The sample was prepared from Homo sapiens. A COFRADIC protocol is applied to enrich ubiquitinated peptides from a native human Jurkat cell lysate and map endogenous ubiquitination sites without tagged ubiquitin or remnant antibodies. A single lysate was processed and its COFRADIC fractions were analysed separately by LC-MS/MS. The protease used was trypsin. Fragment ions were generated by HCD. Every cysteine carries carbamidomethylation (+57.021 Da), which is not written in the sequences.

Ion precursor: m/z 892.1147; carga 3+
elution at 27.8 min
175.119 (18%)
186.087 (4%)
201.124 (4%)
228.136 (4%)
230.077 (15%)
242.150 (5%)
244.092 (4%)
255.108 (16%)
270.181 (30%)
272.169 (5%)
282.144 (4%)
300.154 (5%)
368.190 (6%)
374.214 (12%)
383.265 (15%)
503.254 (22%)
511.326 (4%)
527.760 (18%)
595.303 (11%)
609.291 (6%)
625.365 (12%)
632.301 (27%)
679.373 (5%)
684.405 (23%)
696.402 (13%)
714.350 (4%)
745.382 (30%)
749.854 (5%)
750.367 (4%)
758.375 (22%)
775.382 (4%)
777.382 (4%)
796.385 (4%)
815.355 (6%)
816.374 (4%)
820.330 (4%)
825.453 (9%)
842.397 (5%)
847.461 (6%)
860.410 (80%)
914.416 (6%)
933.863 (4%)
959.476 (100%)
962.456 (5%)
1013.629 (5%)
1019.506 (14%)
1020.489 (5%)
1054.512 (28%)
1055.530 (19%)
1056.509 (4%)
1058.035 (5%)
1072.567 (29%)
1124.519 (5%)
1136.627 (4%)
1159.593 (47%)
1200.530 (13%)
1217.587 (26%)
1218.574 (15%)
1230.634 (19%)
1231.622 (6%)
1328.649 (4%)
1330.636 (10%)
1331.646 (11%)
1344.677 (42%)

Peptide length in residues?
23 residues.

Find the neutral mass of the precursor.
The calculation (m/z − 1.00728) × 3 returns 2673.322 Da.

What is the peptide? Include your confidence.
[Acetyl]-VKLQNAENDYINASLVDIEEAQR
Conf.: confident, 99%

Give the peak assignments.
| m/z | ion |
|---|---|
| 175.119 | y1 |
| 186.087 | internal NA |
| 201.124 | internal SL |
| 228.136 | internal IN |
| 230.077 | internal ND |
| 242.150 | internal LQ |
| 244.092 | internal EN |
| 270.181 | b2 |
| 374.214 | y3 |
| 383.265 | b3 |
| 503.254 | y4 |
| 511.326 | b4 |
| 527.760 | b9 2+ |
| 609.291 | b10 2+ |
| 625.365 | b5 |
| 632.301 | y5 |
| 679.373 | b6-NH3 |
| 696.402 | b6 |
| 714.350 | b12-NH3 2+ |
| 745.382 | y6 |
| 749.854 | b13-NH3 2+ |
| 758.375 | b13 2+ |
| 825.453 | b7 |
| 842.397 | y7-H2O |
| 860.410 | y7 |
| 959.476 | y8 |
| 1054.512 | b9 |
| 1055.530 | y9-NH3 |
| 1072.567 | y9 |
| 1159.593 | y10 |
| 1217.587 | b10 |
| 1230.634 | y11 |
| 1344.677 | y12 |

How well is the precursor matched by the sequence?
m/z (calc) = 892.1155; error = -0.9 ppm.